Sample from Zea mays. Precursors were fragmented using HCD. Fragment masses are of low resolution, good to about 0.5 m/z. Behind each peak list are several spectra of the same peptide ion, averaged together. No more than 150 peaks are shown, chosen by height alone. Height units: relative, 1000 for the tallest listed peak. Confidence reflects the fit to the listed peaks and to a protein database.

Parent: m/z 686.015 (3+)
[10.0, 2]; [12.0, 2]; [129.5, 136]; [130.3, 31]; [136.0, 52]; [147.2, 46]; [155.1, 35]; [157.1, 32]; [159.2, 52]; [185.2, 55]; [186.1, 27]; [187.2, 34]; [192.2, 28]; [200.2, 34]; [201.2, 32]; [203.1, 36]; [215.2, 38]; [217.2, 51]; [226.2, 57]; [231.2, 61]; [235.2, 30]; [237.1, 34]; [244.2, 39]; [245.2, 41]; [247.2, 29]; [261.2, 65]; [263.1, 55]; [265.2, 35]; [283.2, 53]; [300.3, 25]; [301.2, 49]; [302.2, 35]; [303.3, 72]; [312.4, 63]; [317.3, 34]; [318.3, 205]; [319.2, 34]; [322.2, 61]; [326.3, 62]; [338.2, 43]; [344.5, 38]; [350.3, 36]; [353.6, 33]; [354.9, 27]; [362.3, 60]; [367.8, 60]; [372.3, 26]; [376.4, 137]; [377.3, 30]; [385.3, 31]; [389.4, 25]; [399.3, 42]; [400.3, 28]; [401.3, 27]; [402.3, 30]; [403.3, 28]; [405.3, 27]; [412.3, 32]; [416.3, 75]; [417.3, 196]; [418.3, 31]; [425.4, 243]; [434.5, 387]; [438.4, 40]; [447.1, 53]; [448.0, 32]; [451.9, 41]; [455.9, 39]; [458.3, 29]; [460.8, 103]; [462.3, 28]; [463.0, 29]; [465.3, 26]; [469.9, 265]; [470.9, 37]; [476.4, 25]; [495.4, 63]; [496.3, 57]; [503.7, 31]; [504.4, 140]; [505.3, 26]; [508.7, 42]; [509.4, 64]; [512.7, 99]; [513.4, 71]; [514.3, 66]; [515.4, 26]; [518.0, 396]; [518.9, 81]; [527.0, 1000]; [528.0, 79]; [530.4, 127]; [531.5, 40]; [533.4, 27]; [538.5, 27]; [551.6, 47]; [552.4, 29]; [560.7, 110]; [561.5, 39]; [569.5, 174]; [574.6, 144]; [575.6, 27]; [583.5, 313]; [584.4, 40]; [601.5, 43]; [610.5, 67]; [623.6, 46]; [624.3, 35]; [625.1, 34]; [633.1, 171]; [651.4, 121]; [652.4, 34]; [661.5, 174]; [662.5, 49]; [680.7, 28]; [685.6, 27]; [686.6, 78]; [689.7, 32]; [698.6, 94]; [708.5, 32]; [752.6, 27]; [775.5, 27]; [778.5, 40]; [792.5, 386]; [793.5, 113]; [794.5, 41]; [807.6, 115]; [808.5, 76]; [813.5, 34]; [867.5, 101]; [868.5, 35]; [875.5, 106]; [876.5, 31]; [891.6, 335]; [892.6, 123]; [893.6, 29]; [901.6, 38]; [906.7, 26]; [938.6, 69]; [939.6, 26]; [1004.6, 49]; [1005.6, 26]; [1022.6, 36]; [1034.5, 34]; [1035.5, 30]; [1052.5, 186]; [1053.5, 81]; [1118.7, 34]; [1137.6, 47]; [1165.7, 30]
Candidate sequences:
1) ELRDHTDANIVMMLVGNK	99%
Monoisotopic mass: 2055.0241 Da
Matched intensity: 52%
Backbone bonds with an ion: 12 of 17
Order not fixed by the main ion series: E1-H5, T6-D7
Assignments: 147.2 (y1); 261.2 (y2); 318.3 (y3); 417.3 (y4); 530.4 (y5); 661.5 (y6); 792.5 (y7); 891.6 (y8); 1004.6 (y9); 1118.7 (y10); 651.4 (b5); 867.5 (b7); 434.5 (b7(2+)); 938.6 (b8); 469.9 (b8(2+)); 1052.5 (b9); 527.0 (b9(2+)); 1165.7 (b10); 583.5 (b10(2+)); 633.1 (b11(2+)); 698.6 (b12(2+)); 425.4 (b7-H2O(2+)); 518.0 (b9-H2O(2+)); 215.2 (a2); 574.6 (b10-H2O(2+) or b15-H2O(3+)); 418.3 (y4 iso1); 531.5 (y5 iso1); 652.4 (b5 iso1); 662.5 (y6 iso1); 793.5 (y7 iso1); 868.5 (b7 iso1); 892.6 (y8 iso1); 939.6 (b8 iso1); 1005.6 (y9 iso1); 1053.5 (b9 iso1)